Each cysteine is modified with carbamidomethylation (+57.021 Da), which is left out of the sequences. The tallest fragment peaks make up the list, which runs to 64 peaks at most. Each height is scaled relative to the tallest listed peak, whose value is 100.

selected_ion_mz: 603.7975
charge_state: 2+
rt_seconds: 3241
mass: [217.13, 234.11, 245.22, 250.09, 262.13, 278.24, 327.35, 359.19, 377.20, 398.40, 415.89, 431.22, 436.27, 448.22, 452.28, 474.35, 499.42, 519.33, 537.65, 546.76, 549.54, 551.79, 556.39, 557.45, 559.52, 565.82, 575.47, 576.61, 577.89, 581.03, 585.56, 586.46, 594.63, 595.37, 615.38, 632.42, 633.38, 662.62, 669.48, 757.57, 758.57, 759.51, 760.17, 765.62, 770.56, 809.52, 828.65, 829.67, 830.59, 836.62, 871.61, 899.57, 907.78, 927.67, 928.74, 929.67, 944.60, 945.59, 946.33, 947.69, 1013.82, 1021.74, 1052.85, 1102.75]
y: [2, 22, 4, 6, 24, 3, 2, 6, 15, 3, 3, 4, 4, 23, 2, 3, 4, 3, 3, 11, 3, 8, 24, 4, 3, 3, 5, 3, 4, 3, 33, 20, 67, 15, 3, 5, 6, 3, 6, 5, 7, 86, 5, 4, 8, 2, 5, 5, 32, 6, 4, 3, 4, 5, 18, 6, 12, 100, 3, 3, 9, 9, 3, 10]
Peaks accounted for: y_3 at 327.35, y_4 at 398.40, y_7 at 759.51, y_8 at 830.59, y_8++ at 415.89, y_9 at 945.59, y_10++ at 546.76, b_2 at 262.13, b_3 at 377.20, b_4 at 448.22, b_7 at 809.52, b_2-NH3 at 245.22, b_3-H2O at 359.19, b_4-NH3 at 431.22, a_2 at 234.11, precursor-H2O++ at 594.63
Best candidate: NFDAPTYATAK[+8.0142]
Certainty: secure, 99%
Mods: a heavy SILAC label on K11
Formula: C48[13C]6H79N11[15N]2O18
Mass error: -0.3 ppm
Explained intensity: 56%
Measured neutral mass: 1205.580 Da
Residues whose order the peaks leave open: P5-Y7, T9-K11

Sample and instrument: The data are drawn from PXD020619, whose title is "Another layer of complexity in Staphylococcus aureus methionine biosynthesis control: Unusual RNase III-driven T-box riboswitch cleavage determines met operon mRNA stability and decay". Biological source: Staphylococcus aureus subsp. aureus str. Newman. Proteins were cut into peptides with trypsin. The spectra were recorded with CID fragmentation. Expect fragment mass errors of up to 0.5 m/z.